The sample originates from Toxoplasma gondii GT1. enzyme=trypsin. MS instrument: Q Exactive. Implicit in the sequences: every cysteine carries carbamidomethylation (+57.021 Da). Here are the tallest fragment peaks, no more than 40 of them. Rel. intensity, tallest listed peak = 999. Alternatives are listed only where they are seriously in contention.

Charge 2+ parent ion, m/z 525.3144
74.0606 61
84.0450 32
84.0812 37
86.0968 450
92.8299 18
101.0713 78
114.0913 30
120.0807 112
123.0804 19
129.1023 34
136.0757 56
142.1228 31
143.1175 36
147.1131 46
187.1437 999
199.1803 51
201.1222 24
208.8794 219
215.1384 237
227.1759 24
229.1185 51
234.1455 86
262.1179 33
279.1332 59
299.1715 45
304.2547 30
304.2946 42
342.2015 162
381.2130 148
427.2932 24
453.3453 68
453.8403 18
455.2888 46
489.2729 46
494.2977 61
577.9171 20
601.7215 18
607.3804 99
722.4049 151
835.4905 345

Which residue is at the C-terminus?
The residue is lysine (K).

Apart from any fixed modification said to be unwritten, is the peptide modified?
Nope.

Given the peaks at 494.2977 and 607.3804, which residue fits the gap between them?
They sit 113.0827 apart, and that matches leucine or isoleucine (L/I) (residue mass 113.0841).

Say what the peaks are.
* 147.1131 = y1 +K
* 234.1455 = y2 +S
* 381.2130 = y3 +F
* 494.2977 = y4 +L
* 607.3804 = y5 +L
* 722.4049 = y6 +D
* 835.4905 = y7 +L
* 215.1384 = b2 +TL
* 129.1023 = y1-H2O
* 74.0606 = a1
* 187.1437 = a2
* 199.1803 = int LL-CO
* 201.1222 = int LD-CO
* 227.1759 = int LL
* 229.1185 = int LD
* 342.2015 = int LLD
* 455.2888 = int LLDL
* 489.2729 = int DLLF
* 84.0812 = imm(K-NH3)
* 86.0968 = imm(L/I)
* 120.0807 = imm(F)

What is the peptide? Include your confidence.
- TLLDLLFSK | confident

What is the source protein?
C2 domain-containing protein (TGGT1_269990, S7V3Y2), residues 776 to 784.